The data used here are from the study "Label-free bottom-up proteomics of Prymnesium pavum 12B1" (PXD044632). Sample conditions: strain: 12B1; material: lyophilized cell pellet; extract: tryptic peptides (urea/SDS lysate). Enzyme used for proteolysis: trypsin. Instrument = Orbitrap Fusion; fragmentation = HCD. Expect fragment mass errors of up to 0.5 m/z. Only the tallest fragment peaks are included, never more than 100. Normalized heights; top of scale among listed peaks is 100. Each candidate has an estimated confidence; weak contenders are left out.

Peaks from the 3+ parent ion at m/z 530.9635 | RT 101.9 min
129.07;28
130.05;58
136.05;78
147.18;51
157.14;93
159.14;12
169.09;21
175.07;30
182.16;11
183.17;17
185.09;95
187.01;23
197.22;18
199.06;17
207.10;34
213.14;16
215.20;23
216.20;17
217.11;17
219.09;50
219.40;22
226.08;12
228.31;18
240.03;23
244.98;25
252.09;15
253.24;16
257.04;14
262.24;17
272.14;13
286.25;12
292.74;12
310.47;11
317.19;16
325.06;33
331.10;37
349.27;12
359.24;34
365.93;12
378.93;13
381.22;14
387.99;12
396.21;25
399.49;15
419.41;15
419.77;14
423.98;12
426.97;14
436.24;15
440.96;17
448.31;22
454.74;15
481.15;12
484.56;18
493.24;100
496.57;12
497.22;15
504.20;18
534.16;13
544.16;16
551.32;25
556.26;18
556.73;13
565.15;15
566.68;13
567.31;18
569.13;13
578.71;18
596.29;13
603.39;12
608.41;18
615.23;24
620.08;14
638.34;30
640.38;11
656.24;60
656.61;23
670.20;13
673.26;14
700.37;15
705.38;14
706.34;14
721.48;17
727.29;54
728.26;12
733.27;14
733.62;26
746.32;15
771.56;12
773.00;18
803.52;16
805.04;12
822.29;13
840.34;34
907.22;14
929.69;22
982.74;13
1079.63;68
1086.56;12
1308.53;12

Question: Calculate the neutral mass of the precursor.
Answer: By the relation M = (m/z − 1.00728) × 3, M is 1589.869 Da.

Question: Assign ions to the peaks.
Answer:
immonium Y 136.05
a2 157.14
y1 175.07
b2 185.09
y4^2 219.09
y2 262.24
y3-H2O 331.10
y3 349.27
b4-H2O 381.22
y4 436.24
y5 493.24
y6 656.24
y7 727.29
y7 isotope 728.26
y8 840.34
y11 1079.63

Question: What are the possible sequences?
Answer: AILTIPAALAYGSSSR
Estimated probability: 0.99